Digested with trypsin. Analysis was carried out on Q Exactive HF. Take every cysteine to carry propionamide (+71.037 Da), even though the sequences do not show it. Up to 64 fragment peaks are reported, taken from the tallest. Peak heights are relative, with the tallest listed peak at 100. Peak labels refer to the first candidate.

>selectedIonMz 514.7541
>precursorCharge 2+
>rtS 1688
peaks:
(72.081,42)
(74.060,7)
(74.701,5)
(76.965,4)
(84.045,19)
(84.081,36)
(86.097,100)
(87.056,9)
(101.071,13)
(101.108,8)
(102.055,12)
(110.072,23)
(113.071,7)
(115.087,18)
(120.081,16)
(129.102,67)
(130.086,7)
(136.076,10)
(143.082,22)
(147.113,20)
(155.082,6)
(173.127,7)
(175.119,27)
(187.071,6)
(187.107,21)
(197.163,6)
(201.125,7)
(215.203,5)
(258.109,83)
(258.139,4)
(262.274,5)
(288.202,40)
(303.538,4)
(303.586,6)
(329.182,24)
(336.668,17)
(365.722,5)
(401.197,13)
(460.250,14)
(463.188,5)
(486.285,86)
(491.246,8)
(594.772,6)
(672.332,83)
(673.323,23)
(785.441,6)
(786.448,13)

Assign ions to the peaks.
86.097 [Imm-L/I], 672.332 [y6], 258.109 [b3], 72.081 [Imm-V], 288.202 [y2], 175.119 [y1], 143.082 [b2], 115.087 [a2], 336.668 [y6^2], 460.250 [y4], 187.071 [internal AD]

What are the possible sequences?
AADVPDGDLR
Estimated confidence: 99%

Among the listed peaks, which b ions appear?
b2 and b3.

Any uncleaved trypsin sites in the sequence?
The peptide contains none.